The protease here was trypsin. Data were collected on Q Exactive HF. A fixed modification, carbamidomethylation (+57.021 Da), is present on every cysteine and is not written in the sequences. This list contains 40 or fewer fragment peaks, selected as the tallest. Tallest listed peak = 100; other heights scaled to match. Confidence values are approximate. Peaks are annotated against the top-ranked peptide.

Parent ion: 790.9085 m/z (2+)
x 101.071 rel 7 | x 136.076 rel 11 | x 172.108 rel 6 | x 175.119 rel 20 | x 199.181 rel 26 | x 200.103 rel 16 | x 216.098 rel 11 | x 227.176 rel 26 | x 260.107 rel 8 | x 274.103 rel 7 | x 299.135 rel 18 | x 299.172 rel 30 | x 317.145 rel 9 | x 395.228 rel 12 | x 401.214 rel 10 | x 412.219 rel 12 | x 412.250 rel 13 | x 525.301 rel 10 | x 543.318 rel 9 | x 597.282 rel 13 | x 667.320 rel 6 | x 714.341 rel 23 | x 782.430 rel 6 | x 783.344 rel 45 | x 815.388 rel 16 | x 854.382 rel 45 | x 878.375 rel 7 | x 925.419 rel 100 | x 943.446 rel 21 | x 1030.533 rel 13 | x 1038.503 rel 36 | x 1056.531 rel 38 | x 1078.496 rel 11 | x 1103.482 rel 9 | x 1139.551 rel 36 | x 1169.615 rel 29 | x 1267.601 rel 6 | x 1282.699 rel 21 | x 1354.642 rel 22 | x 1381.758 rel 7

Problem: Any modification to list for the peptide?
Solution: Modifications to report: none.

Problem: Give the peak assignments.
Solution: y1 (175.119), y4 (597.282), y6 (783.344), y7 (854.382), y8 (925.419), y9 (1038.503), y10 (1139.551), y11 (1267.601), y12 (1354.642), b2 (227.176), b5 (543.318), b5-18 (525.301), a2 (199.181), internal-AAG (200.103), internal-SQ (216.098), internal-CV (260.107), internal-SQT-18 (299.135), internal-SQT (317.145), Imm-Q (101.071), Imm-Y (136.076)

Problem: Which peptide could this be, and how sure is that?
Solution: LLSQTIAAGEYCVR
Match confidence: 0.99
Other contenders: none close

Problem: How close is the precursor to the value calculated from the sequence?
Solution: Using the theoretical m/z of 790.9087, one obtains an error of -0.2 ppm.

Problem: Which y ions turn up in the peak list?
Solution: y1, y4, y6, y7, y8, y9, y10, y11 and y12.

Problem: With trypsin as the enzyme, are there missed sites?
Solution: Zero missed sites.

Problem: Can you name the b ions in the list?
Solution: b2 and b5.